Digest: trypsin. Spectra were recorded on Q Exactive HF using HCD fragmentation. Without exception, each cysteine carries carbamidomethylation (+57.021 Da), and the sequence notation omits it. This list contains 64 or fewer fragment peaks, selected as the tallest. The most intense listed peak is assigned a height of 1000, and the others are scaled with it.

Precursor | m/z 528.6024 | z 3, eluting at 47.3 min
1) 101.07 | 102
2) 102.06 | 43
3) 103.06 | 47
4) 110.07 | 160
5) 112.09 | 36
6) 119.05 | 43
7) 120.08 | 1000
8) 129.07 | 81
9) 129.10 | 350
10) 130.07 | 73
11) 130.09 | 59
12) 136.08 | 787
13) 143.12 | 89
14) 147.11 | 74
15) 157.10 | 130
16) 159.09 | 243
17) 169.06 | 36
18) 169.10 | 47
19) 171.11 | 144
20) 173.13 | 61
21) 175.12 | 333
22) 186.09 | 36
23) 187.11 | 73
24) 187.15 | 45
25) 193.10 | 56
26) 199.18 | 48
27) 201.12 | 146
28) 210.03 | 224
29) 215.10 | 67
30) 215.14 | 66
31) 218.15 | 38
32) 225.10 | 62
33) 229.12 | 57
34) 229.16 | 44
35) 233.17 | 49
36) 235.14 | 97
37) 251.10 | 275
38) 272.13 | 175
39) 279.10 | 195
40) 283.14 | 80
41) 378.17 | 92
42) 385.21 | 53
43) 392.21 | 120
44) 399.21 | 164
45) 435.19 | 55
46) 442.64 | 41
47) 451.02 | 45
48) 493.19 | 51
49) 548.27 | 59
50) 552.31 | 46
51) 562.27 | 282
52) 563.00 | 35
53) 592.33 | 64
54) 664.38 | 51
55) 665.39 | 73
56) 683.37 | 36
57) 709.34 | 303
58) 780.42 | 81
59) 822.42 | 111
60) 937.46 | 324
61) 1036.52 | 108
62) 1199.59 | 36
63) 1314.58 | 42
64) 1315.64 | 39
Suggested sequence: LGVDYVDIFYSHR
Estimated probability: 99%
Close rivals: none found
Modified residues: none
Formula: C74H106N18O21
Explained intensity: 71%
Backbone bonds with an ion: 9 of 12
Residues whose order the peaks leave open: L1-G2, V3-D4, S11-H12
Peak assignments: [(110.07, "immonium H"), (112.09, "immonium R-NH3"), (120.08, "immonium F"), (129.10, "int GV-CO"), (136.08, "immonium Y"), (143.12, "a2"), (157.10, "int GV"), (171.11, "b2"), (175.12, "y1"), (187.11, "int VD-CO"), (201.12, "int DI-CO"), (215.10, "int VD"), (225.10, "int SH"), (229.12, "int DI"), (251.10, "int YS"), (272.13, "int GVD"), (279.10, "int DY"), (378.17, "int VDY"), (385.21, "b4"), (399.21, "y3"), (435.19, "int GVDY"), (493.19, "int DYVD"), (548.27, "b5"), (562.27, "y4"), (709.34, "y5"), (822.42, "y6"), (937.46, "y7"), (1036.52, "y8"), (1199.59, "y9")]